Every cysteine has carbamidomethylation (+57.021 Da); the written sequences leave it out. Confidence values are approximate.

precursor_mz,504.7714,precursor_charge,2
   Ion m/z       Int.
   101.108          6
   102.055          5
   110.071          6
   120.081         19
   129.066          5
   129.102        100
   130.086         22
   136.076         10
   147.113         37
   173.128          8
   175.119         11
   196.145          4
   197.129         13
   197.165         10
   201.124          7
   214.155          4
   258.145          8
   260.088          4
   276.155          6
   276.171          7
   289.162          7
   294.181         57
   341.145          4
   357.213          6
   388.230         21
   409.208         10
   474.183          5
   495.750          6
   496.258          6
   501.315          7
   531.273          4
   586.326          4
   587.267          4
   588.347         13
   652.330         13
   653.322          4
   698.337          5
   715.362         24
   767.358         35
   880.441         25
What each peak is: [(101.108, "a_1"), (102.055, "imm E"), (129.102, "y_1-18"), (130.086, "y_1-17"), (136.076, "imm Y"), (147.113, "y_1"), (258.145, "y_2-18"), (276.155, "y_2"), (357.213, "y_3-18"), (496.258, "prec-17^2"), (767.358, "y_6"), (880.441, "y_7")]
Best candidate: KINDYVEK
Estimated confidence: 90%
Mods: none | Chemical formula: C45H73N11O15 | Calculated monoisotopic mass: 1007.5288 Da | Residues the ladder does not order: N3-V6

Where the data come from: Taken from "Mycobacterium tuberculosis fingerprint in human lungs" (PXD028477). Species in the dataset: Homo sapiens and Mycobacterium tuberculosis H37Rv. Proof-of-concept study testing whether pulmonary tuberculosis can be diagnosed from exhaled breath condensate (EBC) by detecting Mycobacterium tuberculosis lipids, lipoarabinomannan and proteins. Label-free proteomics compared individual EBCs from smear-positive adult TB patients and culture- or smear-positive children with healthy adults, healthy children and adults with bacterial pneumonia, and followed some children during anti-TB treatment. The sample: material: exhaled breath condensate; extract: total protein, trypsin digest. The proteins were cleaved with trypsin. Acquisition instrument: Q Exactive HF-X.